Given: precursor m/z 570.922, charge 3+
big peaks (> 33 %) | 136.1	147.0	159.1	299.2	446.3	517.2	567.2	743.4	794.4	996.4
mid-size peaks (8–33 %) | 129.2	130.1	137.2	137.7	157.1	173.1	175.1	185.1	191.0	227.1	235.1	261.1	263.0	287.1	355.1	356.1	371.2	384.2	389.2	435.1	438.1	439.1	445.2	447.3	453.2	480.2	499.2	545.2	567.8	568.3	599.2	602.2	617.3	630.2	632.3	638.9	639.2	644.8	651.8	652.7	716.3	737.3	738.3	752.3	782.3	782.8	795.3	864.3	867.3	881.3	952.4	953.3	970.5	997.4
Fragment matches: 147.0 y1 | 480.2 y4 | 617.3 y5 | 867.3 y7 | 996.4 y8 | 499.2 y8 2+ | 567.2 y9 2+ | 782.3 y12 2+ | 263.0 b2 | 644.8 b10 2+ | 599.2 y5-H2O | 235.1 a2 | 136.1 immonium Y | 159.1 immonium W | 997.4 y8 iso1
Peptide candidates:
1. FDEWHESYHGYIK	very high, 99%
Formula: C81H103N19O23 | Monoisotopic mass: 1709.7474 Da | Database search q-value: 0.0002 | Source protein: Uncharacterized protein (Tery_2341, Q112L3) | Residues: 248-260 | Species: Trichodesmium erythraeum | Observed mass: 1709.744 Da

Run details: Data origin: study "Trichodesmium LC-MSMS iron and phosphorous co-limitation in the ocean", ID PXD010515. organism=Trichodesmium erythraeum IMS101. Sample conditions: strain: IMS101. Proteolytic enzyme: trypsin. Instrument of acquisition: Orbitrap Fusion. Expect fragment mass errors of up to 0.5 m/z.